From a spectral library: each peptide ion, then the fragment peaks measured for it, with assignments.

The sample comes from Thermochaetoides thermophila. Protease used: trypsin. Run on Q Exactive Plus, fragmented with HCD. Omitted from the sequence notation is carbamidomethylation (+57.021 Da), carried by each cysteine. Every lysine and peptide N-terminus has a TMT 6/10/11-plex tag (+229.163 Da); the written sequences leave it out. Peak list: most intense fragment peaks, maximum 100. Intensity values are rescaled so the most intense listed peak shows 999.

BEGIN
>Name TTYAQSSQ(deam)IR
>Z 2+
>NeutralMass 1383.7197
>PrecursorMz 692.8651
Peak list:
  112.086 -> 33 (immonium R-NH3)
  136.733 -> 30
  156.112 -> 46
  158.092 -> 77 (y1-NH3+)
  173.149 -> 63
  173.213 -> 27
  173.465 -> 110
  175.118 -> 460 (y1+)
  175.156 -> 39
  186.152 -> 43
  188.159 -> 29
  230.169 -> 432 (whole tag)
  248.180 -> 68
  271.175 -> 152 (y2-NH3+)
  287.191 -> 60
  288.202 -> 810 (y2+)
  303.222 -> 128 (a1+)
  304.113 -> 33 (int(SSQ(deam)))
  331.217 -> 255 (b1+)
  333.685 -> 47
  342.200 -> 33
  388.237 -> 30
  397.714 -> 40
  404.269 -> 30 (a2+)
  414.256 -> 30 (b2-H2O+)
  432.226 -> 44
  432.264 -> 182 (b2+)
  441.231 -> 27
  446.244 -> 29
  466.738 -> 25
  469.239 -> 25
  473.255 -> 37
  504.278 -> 39 (y4+)
  540.261 -> 28
  551.304 -> 29
  567.333 -> 49 (a3+)
  591.309 -> 79 (y5+)
  595.327 -> 217 (b3+)
  638.370 -> 38 (a4+)
  649.394 -> 27
  666.364 -> 265 (b4+)
  668.353 -> 53
  670.355 -> 63
  670.853 -> 233
  674.481 -> 27
  675.361 -> 50
  677.361 -> 25
  677.862 -> 62
  683.364 -> 81
  683.860 -> 398 (parent-H2O++)
  702.337 -> 24 (y6-NH3+)
  715.401 -> 52
  716.402 -> 64
  719.365 -> 84 (y6+)
  766.428 -> 38 (a5+)
  775.841 -> 23
  790.404 -> 223 (y7+)
  793.414 -> 24
  794.423 -> 322 (b5+)
  863.442 -> 30 (b6-H2O+)
  864.430 -> 25 (b6-NH3+)
  870.426 -> 33
  870.769 -> 30
  881.459 -> 165 (b6+)
  881.567 -> 26
  910.504 -> 29
  938.485 -> 26
  940.486 -> 30 (a7+)
  950.473 -> 80 (b7-H2O+)
  953.468 -> 234 (y8+)
  968.485 -> 156 (b7+)
  992.517 -> 24
  1010.483 -> 25
  1036.519 -> 26
  1051.522 -> 30
  1053.498 -> 41
  1054.514 -> 421 (y9+)
  1069.531 -> 169 (a8+)
  1079.517 -> 137 (b8-H2O+)
  1096.517 -> 36
  1097.528 -> 760 (b8+)
  1135.346 -> 23
  1154.579 -> 41
  1155.562 -> 322
  1182.599 -> 36
  1183.574 -> 57
  1185.580 -> 54
  1192.569 -> 24
  1194.567 -> 67
  1209.592 -> 57
  1210.608 -> 195 (b9+)
  1213.583 -> 64
  1225.611 -> 31
  1226.607 -> 210
  1227.602 -> 681
  1228.604 -> 818
  1229.607 -> 996
  1230.608 -> 999
  1257.596 -> 25
  1258.604 -> 39
END
Certainty: high, 99%

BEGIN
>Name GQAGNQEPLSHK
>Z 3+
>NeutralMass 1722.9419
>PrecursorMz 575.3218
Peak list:
  101.071 -> 29 (immonium Q)
  102.055 -> 52 (immonium E)
  110.071 -> 78 (immonium H)
  172.072 -> 65 (int(GN))
  173.465 -> 80
  175.119 -> 33
  183.149 -> 129 (int(PL-CO))
  197.103 -> 21 (int(SH-CO))
  211.144 -> 65 (int(PL))
  225.098 -> 37 (int(SH))
  226.082 -> 37
  230.170 -> 195 (whole tag)
  241.082 -> 35
  243.109 -> 51 (int(NQ))
  243.647 -> 68
  248.181 -> 95
  257.171 -> 217 (y2++)
  258.109 -> 38 (int(QE))
  272.158 -> 55
  283.103 -> 54
  287.192 -> 23 (b1+)
  291.681 -> 34 (y3-H2O++)
  298.175 -> 57 (int(PLS))
  300.687 -> 276 (y3++)
  306.669 -> 55
  329.179 -> 198
  330.271 -> 19
  337.692 -> 99
  354.140 -> 26
  357.229 -> 52 (y4++)
  375.272 -> 25
  376.276 -> 440 (y1+)
  384.204 -> 18
  384.695 -> 54
  387.256 -> 27 (a2+)
  388.239 -> 91
  393.208 -> 229
  396.750 -> 57 (y5-H2O++)
  405.755 -> 505 (y5++)
  415.250 -> 213 (b2+)
  426.705 -> 19
  440.705 -> 25
  448.724 -> 31
  449.217 -> 69
  457.730 -> 129
  458.291 -> 37 (a3+)
  461.271 -> 65 (y6-H2O++)
  469.259 -> 42 (b3-NH3+)
  485.286 -> 21
  486.288 -> 329 (b3+)
  512.333 -> 21
  513.335 -> 464 (y2+)
  522.786 -> 25
  523.287 -> 214
  526.284 -> 21 (b4-NH3+)
  543.309 -> 309 (b4+)
  560.334 -> 58
  563.644 -> 41
  568.985 -> 28
  569.317 -> 138 (parent-H2O+++)
  569.649 -> 161 (parent-NH3+++)
  582.357 -> 43 (y3-H2O+)
  599.365 -> 19
  600.367 -> 708 (y3+)
  612.332 -> 20
  613.353 -> 23
  629.360 -> 37 (a5+)
  656.386 -> 27
  657.352 -> 467 (b5+)
  674.378 -> 55
  683.851 -> 29
  713.452 -> 200 (y4+)
  720.413 -> 26
  752.761 -> 39
  757.416 -> 97 (a6+)
  768.381 -> 40 (b6-NH3+)
  775.406 -> 26
  776.910 -> 26
  783.919 -> 50
  784.411 -> 51
  784.921 -> 87
  785.412 -> 499 (b6+)
  792.494 -> 58 (y5-H2O+)
  809.505 -> 41
  810.504 -> 999 (y5+)
  869.434 -> 43
  870.451 -> 33
  886.459 -> 194 (a7+)
  888.448 -> 25
  896.441 -> 19 (b7-H2O+)
  897.428 -> 82 (b7-NH3+)
  913.449 -> 32
  914.454 -> 866 (b7+)
  921.535 -> 41 (y6-H2O+)
  939.550 -> 68 (y6+)
  1011.509 -> 25 (b8+)
  1096.597 -> 31 (a9+)
  1124.590 -> 49 (b9+)
  1193.614 -> 32 (b10-H2O+)
  1211.627 -> 44 (b10+)
END
Certainty: high, 99%

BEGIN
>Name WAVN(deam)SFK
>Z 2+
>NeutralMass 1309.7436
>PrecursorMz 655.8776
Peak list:
  110.071 -> 54
  120.081 -> 71 (immonium F)
  136.075 -> 31
  159.091 -> 27 (immonium W)
  167.081 -> 30
  173.149 -> 58
  173.464 -> 81
  173.474 -> 25
  175.118 -> 38
  175.156 -> 35
  176.159 -> 49
  186.152 -> 26
  188.159 -> 42
  229.166 -> 27
  230.170 -> 796 (whole tag)
  248.180 -> 125
  315.258 -> 65
  329.238 -> 20
  343.253 -> 180
  352.251 -> 50
  365.237 -> 33
  376.275 -> 318 (y1+)
  388.253 -> 113 (a1+)
  416.248 -> 291 (b1+)
  428.342 -> 19
  447.311 -> 36
  456.337 -> 204
  459.287 -> 40 (a2+)
  475.344 -> 21
  477.322 -> 98
  487.285 -> 369 (b2+)
  499.380 -> 30
  516.331 -> 20
  523.344 -> 114 (y2+)
  526.368 -> 30
  527.374 -> 508
  546.309 -> 70
  548.359 -> 118
  556.408 -> 21
  558.358 -> 50 (a3+)
  581.829 -> 45
  586.354 -> 278 (b3+)
  589.386 -> 26
  591.370 -> 40
  598.399 -> 27
  599.700 -> 30
  600.033 -> 28
  601.386 -> 20
  604.365 -> 79
  609.373 -> 37
  610.375 -> 999 (y3+)
  619.397 -> 139
  623.349 -> 21
  628.422 -> 352
  632.351 -> 73
  633.412 -> 20
  643.399 -> 81
  646.873 -> 78 (parent-H2O++)
  653.383 -> 45
  673.868 -> 35
  678.402 -> 28
  679.399 -> 47
  682.874 -> 75
  700.375 -> 28
  701.381 -> 689 (b4+)
  707.391 -> 24 (y4-H2O+)
  708.377 -> 50 (y4-NH3+)
  717.385 -> 24
  724.403 -> 29
  725.402 -> 567 (y4+)
  730.893 -> 44
  731.395 -> 47
  732.481 -> 69
  739.897 -> 279
  756.480 -> 81
  788.413 -> 63 (b5+)
  814.424 -> 24
  815.416 -> 22
  817.941 -> 20
  822.935 -> 131
  824.473 -> 164 (y5+)
  831.940 -> 112
  855.470 -> 34
  869.562 -> 29
  879.475 -> 45
  895.508 -> 267 (y6+)
  928.523 -> 21
  931.564 -> 33
  935.470 -> 30
  953.560 -> 43
  968.557 -> 81
  1081.577 -> 102
  1135.617 -> 46
  1136.603 -> 41
  1138.619 -> 49
  1152.678 -> 204
  1153.670 -> 488
  1154.646 -> 297
  1155.631 -> 254
  1156.629 -> 299
END
Certainty: high, 99%

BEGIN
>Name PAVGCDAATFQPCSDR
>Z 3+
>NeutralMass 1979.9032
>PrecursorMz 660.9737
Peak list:
  120.080 -> 218 (immonium F)
  133.043 -> 46 (immonium C(cam))
  165.101 -> 27
  173.091 -> 30 (int(AT))
  173.461 -> 31
  173.471 -> 63
  175.118 -> 144 (y1+)
  187.071 -> 17 (int(DA))
  203.117 -> 16
  218.058 -> 22 (int(GC))
  221.128 -> 84 (int(TF-CO))
  226.118 -> 33 (int(QP))
  230.095 -> 16 (int(PC-CO))
  230.170 -> 74 (whole tag)
  231.111 -> 20 (int(TF-H2O))
  242.076 -> 76
  249.122 -> 34 (int(TF))
  249.167 -> 24
  258.090 -> 28 (int(PC))
  274.155 -> 25
  276.064 -> 60 (int(CD))
  276.134 -> 53 (int(FQ))
  277.678 -> 71
  286.191 -> 32
  312.189 -> 24
  317.633 -> 115 (y5++)
  333.085 -> 121 (int(GCD))
  341.144 -> 19
  347.103 -> 16 (int(CDA))
  357.693 -> 29
  369.702 -> 25
  372.657 -> 57 (y6-H2O++)
  376.273 -> 49
  377.177 -> 59 (y3+)
  398.259 -> 210 (b2+)
  404.123 -> 16 (int(GCDA))
  415.206 -> 54
  432.154 -> 37 (int(VGCD))
  432.228 -> 33
  450.723 -> 91
  460.148 -> 21 (int(PCSD))
  469.332 -> 28 (a3+)
  477.174 -> 20
  491.302 -> 16
  496.326 -> 17
  497.327 -> 446 (b3+)
  520.178 -> 16 (y4-NH3+)
  527.762 -> 32
  536.766 -> 46
  537.207 -> 80 (y4+)
  543.251 -> 23
  554.348 -> 201 (b4+)
  571.372 -> 17
  574.228 -> 29
  578.294 -> 15
  587.298 -> 110
  616.349 -> 24
  617.231 -> 98 (y5-NH3+)
  623.370 -> 20
  634.260 -> 999 (y5+)
  651.886 -> 21
  686.385 -> 18 (a5+)
  705.431 -> 18
  714.378 -> 79 (b5+)
  717.399 -> 16
  727.286 -> 17
  744.306 -> 39 (y6-H2O+)
  745.292 -> 125 (y6-NH3+)
  762.318 -> 221 (y6+)
  776.470 -> 20
  828.403 -> 33
  829.406 -> 658 (b6+)
  872.444 -> 23 (a7+)
  889.553 -> 25
  892.364 -> 22 (y7-NH3+)
  899.448 -> 20
  900.443 -> 325 (b7+)
  909.386 -> 313 (y7+)
  943.485 -> 37 (a8+)
  945.505 -> 54
  970.480 -> 16
  971.479 -> 237 (b8+)
  992.424 -> 24 (y8-H2O+)
  993.413 -> 26 (y8-NH3+)
  1010.433 -> 302 (y8+)
  1028.501 -> 42
  1054.516 -> 176 (b9-H2O+)
  1063.463 -> 45 (y9-H2O+)
  1072.527 -> 134 (b9+)
  1081.469 -> 141 (y9+)
  1091.605 -> 16
  1134.495 -> 15 (y10-H2O+)
  1152.515 -> 24 (y10+)
  1153.502 -> 15
  1162.649 -> 17
  1163.649 -> 49
  1166.657 -> 57
  1201.584 -> 26 (b10-H2O+)
  1219.596 -> 24 (b10+)
  1931.805 -> 30
END
Certainty: high, 99%

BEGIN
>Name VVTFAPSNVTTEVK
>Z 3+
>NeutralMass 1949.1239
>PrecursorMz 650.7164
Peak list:
  110.071 -> 25
  120.080 -> 53 (immonium F)
  136.075 -> 35
  157.096 -> 18 (int(PS-CO))
  167.081 -> 32 (int(PS-H2O))
  173.461 -> 25
  173.471 -> 61
  176.159 -> 16
  181.096 -> 18
  185.092 -> 72 (int(PS))
  199.107 -> 20
  203.102 -> 17 (int(TT))
  230.169 -> 158 (whole tag)
  231.097 -> 22 (int(TE))
  248.180 -> 59
  253.129 -> 19
  271.139 -> 25
  281.124 -> 119 (int(PSN-H2O))
  299.134 -> 135 (int(PSN))
  329.238 -> 38 (b1+)
  353.181 -> 15
  370.207 -> 48
  372.726 -> 19
  374.232 -> 51
  375.271 -> 18
  376.274 -> 405 (y1+)
  385.734 -> 23
  397.415 -> 15
  398.202 -> 52 (int(PSNV))
  414.292 -> 20
  428.306 -> 67 (b2+)
  440.251 -> 59
  454.229 -> 16
  464.212 -> 15
  473.328 -> 28
  474.339 -> 27
  475.343 -> 332 (y2+)
  481.241 -> 19
  491.300 -> 20
  498.801 -> 21
  511.343 -> 31 (b3-H2O+)
  529.353 -> 128 (b3+)
  543.366 -> 16
  554.785 -> 80
  555.341 -> 23
  572.832 -> 84
  574.979 -> 51
  575.313 -> 120
  580.365 -> 27
  586.374 -> 35 (y3-H2O+)
  588.310 -> 45
  604.386 -> 232 (y3+)
  611.331 -> 25
  636.871 -> 21
  637.006 -> 20
  638.371 -> 15
  644.350 -> 16
  645.367 -> 16
  648.427 -> 38 (a4+)
  658.411 -> 59 (b4-H2O+)
  675.423 -> 36
  676.422 -> 348 (b4+)
  680.389 -> 23
  687.415 -> 16
  697.423 -> 19
  705.433 -> 297 (y4+)
  710.929 -> 17
  715.907 -> 31
  719.462 -> 61 (a5+)
  727.433 -> 18
  741.434 -> 57
  746.456 -> 42
  747.459 -> 999 (b5+)
  762.458 -> 19
  770.459 -> 60
  779.943 -> 15
  788.471 -> 33 (y5-H2O+)
  802.438 -> 22
  806.481 -> 470 (y5+)
  829.940 -> 15
  860.457 -> 17
  862.464 -> 53
  896.483 -> 26
  899.492 -> 121
  905.547 -> 36 (y6+)
  913.538 -> 38 (b7-H2O+)
  921.528 -> 20
  931.545 -> 70 (b7+)
  939.533 -> 19
  1017.592 -> 25 (a8+)
  1019.587 -> 21 (y7+)
  1027.576 -> 19 (b8-H2O+)
  1028.588 -> 24 (b8-H2O+ isotope)
  1045.585 -> 209 (b8+)
  1070.598 -> 17
  1106.623 -> 20 (y8+)
  1141.617 -> 22
  1142.630 -> 25
  1144.642 -> 43
  1931.602 -> 26
END
Certainty: high, 99%